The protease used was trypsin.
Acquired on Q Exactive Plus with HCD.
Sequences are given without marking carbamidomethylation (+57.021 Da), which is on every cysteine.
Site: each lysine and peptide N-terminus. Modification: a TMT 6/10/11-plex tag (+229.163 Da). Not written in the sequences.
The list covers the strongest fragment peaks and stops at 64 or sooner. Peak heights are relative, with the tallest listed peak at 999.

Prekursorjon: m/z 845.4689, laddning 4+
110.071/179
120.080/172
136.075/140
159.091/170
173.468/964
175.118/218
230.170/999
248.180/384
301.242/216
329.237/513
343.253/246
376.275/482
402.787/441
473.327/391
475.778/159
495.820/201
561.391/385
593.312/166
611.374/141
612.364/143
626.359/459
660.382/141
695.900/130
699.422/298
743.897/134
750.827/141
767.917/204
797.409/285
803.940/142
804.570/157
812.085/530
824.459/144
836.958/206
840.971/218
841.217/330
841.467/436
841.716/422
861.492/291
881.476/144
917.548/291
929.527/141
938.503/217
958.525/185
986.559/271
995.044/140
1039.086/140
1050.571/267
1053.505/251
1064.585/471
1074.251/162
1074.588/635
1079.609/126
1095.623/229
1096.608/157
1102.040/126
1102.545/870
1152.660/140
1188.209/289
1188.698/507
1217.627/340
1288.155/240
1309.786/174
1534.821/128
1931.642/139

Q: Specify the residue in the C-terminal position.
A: It is lysine (K).

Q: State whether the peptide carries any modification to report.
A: No, there is none to report.

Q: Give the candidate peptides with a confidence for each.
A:
1. SFEGFPKPGEINNLAAEEADKAK, 99%

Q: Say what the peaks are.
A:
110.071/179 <n/a>
120.080/172 <imm(F)>
136.075/140 <n/a>
159.091/170 <n/a>
173.468/964 <n/a>
175.118/218 <n/a>
230.170/999 <whole tag>
248.180/384 <n/a>
301.242/216 <n/a>
329.237/513 <n/a>
343.253/246 <n/a>
376.275/482 <y1>
402.787/441 <y3++>
473.327/391 <n/a>
475.778/159 <n/a>
495.820/201 <y5++>
561.391/385 <n/a>
593.312/166 <b3>
611.374/141 <n/a>
612.364/143 <n/a>
626.359/459 <b7++>
660.382/141 <y8++>
695.900/130 <y9++>
699.422/298 <n/a>
743.897/134 <n/a>
750.827/141 <n/a>
767.917/204 <b10++>
797.409/285 <b5>
803.940/142 <n/a>
804.570/157 <y3>
812.085/530 <n/a>
824.459/144 <b11++>
836.958/206 <n/a>
840.971/218 <p-H2O++++>
841.217/330 <p-NH3++++>
841.467/436 <p-NH3++++ M+1>
841.716/422 <p-NH3++++ M+2>
861.492/291 <y18+++>
881.476/144 <b12++>
917.548/291 <n/a>
929.527/141 <y20+++>
938.503/217 <b13++>
958.525/185 <n/a>
986.559/271 <n/a>
995.044/140 <b14++>
1039.086/140 <n/a>
1050.571/267 <n/a>
1053.505/251 <n/a>
1064.585/471 <y16++>
1074.251/162 <n/a>
1074.588/635 <n/a>
1079.609/126 <n/a>
1095.623/229 <n/a>
1096.608/157 <n/a>
1102.040/126 <n/a>
1102.545/870 <n/a>
1152.660/140 <n/a>
1188.209/289 <n/a>
1188.698/507 <n/a>
1217.627/340 <n/a>
1288.155/240 <b20++>
1309.786/174 <n/a>
1534.821/128 <b10>
1931.642/139 <n/a>